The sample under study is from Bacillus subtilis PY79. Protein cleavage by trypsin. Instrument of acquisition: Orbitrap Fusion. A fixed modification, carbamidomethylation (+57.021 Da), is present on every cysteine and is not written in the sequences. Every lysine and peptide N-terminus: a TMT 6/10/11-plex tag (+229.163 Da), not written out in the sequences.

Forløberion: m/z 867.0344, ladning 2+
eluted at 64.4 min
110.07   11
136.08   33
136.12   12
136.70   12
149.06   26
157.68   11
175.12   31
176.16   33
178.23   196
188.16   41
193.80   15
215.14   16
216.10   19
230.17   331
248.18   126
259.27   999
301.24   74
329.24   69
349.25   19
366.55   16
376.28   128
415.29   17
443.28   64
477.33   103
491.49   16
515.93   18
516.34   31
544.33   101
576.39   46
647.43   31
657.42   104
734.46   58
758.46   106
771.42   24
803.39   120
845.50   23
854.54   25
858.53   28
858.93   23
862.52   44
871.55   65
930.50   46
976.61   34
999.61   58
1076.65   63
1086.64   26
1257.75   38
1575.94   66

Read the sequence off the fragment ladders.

The precursor at m/z 867.0344, charge 2+, has a neutral mass of 1732.054 Da.

The y ladder begins at 19.018 (water plus a proton) and is read from the C-terminus:
y1 376.28: +357.26 = K(+229.16)
y2 477.33: +101.05 = T
y3 576.39: +99.06 = V
y4 647.43: +71.04 = A
y5 734.46: +87.03 = S
y6 862.52: +128.06 = Q
y8 1076.65: +214.13 = maybe L/I + T; order not shown
Step from the final y ion to the whole peptide (MH+): 656.41 = a gap (residues unknown)

b ions in order from the N-terminus, measured from a proton (1.007):
b1 329.24: +328.23 = V with the terminal +229.16
b2 443.28: +114.04 = N
b3 544.33: +101.05 = T
b4 657.42: +113.09 = L/I
b5 758.46: +101.04 = T
b6 871.55: +113.09 = L/I
b7 999.61: +128.06 = Q
b8 1086.64: +87.03 = S

The matched sequence, VNTLTLQSAVTK, has a theoretical mass of 1732.050 Da. The mass differences alone cannot distinguish L from I.

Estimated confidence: secure
What each peak is: whole tag = 230.17, a1 = 301.24, b1 = 329.24, y1 = 376.28, a2 = 415.29, b2 = 443.28, y2 = 477.33, a3 = 516.34, b3 = 544.33, y3 = 576.39, y4 = 647.43, b4 = 657.42, y5 = 734.46, b5 = 758.46, y6-NH3 = 845.50, p-NH3++ = 858.53, y6 = 862.52, b6 = 871.55, b7 = 999.61, y8 = 1076.65, b8 = 1086.64